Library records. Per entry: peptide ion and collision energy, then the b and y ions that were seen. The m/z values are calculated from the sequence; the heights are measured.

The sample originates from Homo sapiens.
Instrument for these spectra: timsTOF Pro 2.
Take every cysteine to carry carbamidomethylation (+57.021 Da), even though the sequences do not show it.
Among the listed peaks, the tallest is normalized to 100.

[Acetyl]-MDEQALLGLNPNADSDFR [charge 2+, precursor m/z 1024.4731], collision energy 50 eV
> 289.085 [21] b2
> 322.187 [16] y2
> 418.128 [52] b3
> 437.214 [9] y3
> 524.246 [23] y4
> 546.186 [48] b4
> 617.224 [100] b5
> 639.273 [25] y5
> 730.308 [37] b6
> 824.353 [23] y7
> 843.392 [12] b7
> 900.413 [15] b8
> 921.406 [82] y8
> 1035.449 [20] y9
> 1127.540 [15] b10
> 1148.533 [35] y10
> 1205.555 [42] y11
> 1318.639 [18] y12
> 1431.723 [2] y13
> 1502.760 [15] y14

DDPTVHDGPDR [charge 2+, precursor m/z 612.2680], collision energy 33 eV
> 429.162 [38] b4
> 444.220 [100] y4
> 559.247 [79] y5
> 665.289 [45] b6
> 696.306 [41] y6
> 780.316 [49] b7
> 795.374 [48] y7
> 896.422 [81] y8
> 1049.417 [44] b10

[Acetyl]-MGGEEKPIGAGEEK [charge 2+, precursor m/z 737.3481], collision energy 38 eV
> 231.080 [30] b2
> 276.155 [25] y2
> 288.101 [16] b3
> 417.144 [18] b4
> 462.219 [31] y4
> 533.257 [22] y5
> 546.186 [22] b5
> 590.278 [46] y6
> 674.281 [38] b6
> 703.362 [19] y7
> 771.334 [25] b7
> 800.415 [100] y8
> 884.418 [10] b8
> 928.510 [18] y9
> 1057.552 [8] y10
> 1186.595 [12] y11
> 1198.541 [8] b12
> 1243.616 [12] y12
> 1300.638 [15] y13
> 1327.583 [9] b13

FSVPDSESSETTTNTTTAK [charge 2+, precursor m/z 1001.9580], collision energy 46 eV
> 420.245 [75] y4
> 635.336 [100] y6
> 736.384 [81] y7
> 837.431 [68] y8
> 938.479 [92] y9
> 1154.554 [28] y11
> 1368.580 [79] b13
> 1457.660 [52] y14

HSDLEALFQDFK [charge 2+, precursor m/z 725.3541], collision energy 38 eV
> 453.209 [58] b4
> 537.267 [54] y4
> 582.252 [100] b5
> 684.335 [25] y5
> 766.373 [31] b7
> 797.419 [21] y6
> 868.456 [42] y7
> 913.441 [46] b8
> 997.499 [31] y8
> 1041.500 [47] b9
> 1110.583 [63] y9

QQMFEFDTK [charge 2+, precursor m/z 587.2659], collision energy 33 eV
> 248.160 [44] y2
> 257.124 [69] b2
> 363.187 [26] y3
> 510.256 [52] y4
> 639.298 [48] y5
> 786.367 [100] y6
> 917.407 [95] y7
> 1027.419 [24] b8
> 1045.466 [22] y8

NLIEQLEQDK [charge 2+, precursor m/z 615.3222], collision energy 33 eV
> 262.140 [100] y2
> 341.218 [61] b3
> 390.198 [69] y3
> 519.241 [86] y4
> 632.325 [61] y5
> 711.404 [49] b6
> 760.384 [50] y6
> 889.426 [64] y7
> 1002.510 [69] y8

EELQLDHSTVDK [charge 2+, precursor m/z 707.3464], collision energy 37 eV
> 462.256 [22] y4
> 613.319 [48] b5
> 686.347 [100] y6
> 801.374 [77] y7
> 914.458 [64] y8
> 1042.516 [51] y9
> 1155.600 [75] y10